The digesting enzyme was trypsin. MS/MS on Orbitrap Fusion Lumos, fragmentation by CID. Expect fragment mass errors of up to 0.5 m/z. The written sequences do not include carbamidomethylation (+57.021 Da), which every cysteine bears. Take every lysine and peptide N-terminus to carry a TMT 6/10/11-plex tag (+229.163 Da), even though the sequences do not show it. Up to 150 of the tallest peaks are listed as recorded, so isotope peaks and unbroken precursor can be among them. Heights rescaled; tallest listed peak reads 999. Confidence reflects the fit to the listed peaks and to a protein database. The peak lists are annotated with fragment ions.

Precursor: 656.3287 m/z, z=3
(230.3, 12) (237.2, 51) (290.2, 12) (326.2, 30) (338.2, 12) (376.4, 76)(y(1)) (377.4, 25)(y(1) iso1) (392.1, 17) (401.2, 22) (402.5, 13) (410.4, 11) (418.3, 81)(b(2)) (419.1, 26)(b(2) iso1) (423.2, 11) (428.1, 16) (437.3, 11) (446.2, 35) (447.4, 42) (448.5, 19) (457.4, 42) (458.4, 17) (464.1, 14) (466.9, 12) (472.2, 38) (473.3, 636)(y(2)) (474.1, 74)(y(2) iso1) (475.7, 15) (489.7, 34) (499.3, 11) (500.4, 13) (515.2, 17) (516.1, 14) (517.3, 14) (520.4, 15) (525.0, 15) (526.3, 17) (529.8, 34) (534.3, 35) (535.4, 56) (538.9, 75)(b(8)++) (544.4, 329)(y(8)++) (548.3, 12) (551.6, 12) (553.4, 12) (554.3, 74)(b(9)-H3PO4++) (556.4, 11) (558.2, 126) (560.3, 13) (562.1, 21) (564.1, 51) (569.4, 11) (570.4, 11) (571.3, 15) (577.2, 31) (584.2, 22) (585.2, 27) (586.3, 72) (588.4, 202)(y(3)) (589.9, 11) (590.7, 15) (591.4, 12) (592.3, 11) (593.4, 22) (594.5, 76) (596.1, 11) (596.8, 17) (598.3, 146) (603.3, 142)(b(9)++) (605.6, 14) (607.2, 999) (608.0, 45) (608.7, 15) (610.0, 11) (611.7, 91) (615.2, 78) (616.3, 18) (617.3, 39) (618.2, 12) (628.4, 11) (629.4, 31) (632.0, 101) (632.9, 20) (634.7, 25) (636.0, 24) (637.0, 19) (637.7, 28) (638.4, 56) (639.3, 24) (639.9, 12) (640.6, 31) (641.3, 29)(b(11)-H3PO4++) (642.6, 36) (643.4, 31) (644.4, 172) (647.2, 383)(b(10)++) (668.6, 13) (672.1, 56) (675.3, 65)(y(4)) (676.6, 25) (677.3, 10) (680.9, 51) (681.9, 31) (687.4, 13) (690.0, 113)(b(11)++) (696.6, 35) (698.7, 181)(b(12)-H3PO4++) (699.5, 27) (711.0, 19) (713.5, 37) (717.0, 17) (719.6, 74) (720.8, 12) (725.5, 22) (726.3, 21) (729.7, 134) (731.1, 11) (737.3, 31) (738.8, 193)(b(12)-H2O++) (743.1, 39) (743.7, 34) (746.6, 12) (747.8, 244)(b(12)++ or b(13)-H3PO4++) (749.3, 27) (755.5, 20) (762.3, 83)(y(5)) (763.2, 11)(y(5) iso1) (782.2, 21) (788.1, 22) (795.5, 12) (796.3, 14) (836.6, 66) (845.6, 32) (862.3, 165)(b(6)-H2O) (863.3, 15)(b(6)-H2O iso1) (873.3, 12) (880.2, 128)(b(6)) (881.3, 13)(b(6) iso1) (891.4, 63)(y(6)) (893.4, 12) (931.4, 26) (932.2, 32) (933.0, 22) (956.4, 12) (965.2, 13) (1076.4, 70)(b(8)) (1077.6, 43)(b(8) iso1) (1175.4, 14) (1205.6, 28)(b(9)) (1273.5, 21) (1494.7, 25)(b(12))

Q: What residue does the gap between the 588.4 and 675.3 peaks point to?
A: The spacing of 86.9 matches serine (S), whose residue mass is 87.0.

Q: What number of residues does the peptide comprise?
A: Residue count: 14.

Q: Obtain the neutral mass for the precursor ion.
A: 1965.964 Da, i.e. (m/z − 1.00728) × 3.

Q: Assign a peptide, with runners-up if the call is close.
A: STPS[Phospho]PTPVESSDPK
Confidence in the match: high, 90%
Lower-ranked matches: STPSPT[Phospho]PVESSDPK [very low, 10%]
Same sequence; the site is what is uncertain.

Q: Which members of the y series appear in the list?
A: y1, y2, y3, y4, y5, y6 and y8.

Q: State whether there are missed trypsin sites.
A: Missed sites: 0.

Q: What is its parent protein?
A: Zinc finger protein 358 (ZNF358, Q9NW07), residues 484 to 497.